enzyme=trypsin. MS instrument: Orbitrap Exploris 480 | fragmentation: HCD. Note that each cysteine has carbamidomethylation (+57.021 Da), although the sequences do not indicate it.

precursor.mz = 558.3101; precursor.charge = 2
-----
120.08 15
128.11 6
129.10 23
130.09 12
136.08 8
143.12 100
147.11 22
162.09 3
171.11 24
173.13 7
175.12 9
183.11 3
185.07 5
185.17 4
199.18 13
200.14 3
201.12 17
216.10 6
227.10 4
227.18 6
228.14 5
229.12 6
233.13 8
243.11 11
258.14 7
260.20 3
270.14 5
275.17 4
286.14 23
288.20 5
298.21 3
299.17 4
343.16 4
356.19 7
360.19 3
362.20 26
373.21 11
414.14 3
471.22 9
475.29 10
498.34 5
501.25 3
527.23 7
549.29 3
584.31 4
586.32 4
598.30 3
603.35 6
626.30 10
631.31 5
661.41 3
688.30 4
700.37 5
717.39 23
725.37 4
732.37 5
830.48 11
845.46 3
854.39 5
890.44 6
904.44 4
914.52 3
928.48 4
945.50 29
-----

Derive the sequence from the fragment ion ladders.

Precursor record: m/z 558.3101 | charge 2+ | neutral mass 1114.606 Da.

From a start of water plus a proton (19.018), the y ions read from the C-terminal end:
y1 147.11: +128.09 = K
y2 275.17: +128.06 = Q
y3 362.20: +87.03 = S
y4 475.29: +113.09 = L/I
y5 603.35: +128.06 = Q
y6 717.39: +114.04 = N
y7 830.48: +113.09 = L/I
y8 945.50: +115.02 = D
From the last y ion to the intact peptide (MH+): 170.11 = maybe A + V, or G + L/I; order not shown

b series, N-terminal residue first, counted from a proton (1.007):
b2 171.11: +170.10 = maybe A + V, or G + L/I; order not shown
b3 286.14: +115.03 = D

Partial sequence: [gap 170.10]DLNQLSQK. Leu and Ile weigh the same, so both are written L.

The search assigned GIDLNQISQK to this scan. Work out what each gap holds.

170.10: GI, 170.106 by calculation
Total: 1114.598 Da calculated, 1114.606 Da from the precursor.

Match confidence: 0.99
Fragment assignments: [(129.10, "y1-H2O"), (130.09, "y1-NH3"), (143.12, "a2"), (147.11, "y1"), (171.11, "b2"), (173.13, "internal-IS-CO"), (183.11, "internal-IS-H2O"), (200.14, "internal-LN-CO"), (201.12, "internal-IS"), (216.10, "internal-SQ"), (228.14, "internal-LN"), (229.12, "internal-ID"), (243.11, "internal-NQ"), (258.14, "a3"), (275.17, "y2"), (286.14, "b3"), (343.16, "internal-DLN"), (356.19, "internal-LNQ"), (362.20, "y3"), (471.22, "internal-DLNQ"), (475.29, "y4"), (586.32, "y5-NH3"), (603.35, "y5"), (700.37, "y6-NH3"), (717.39, "y6"), (830.48, "y7"), (928.48, "y8-NH3"), (945.50, "y8")]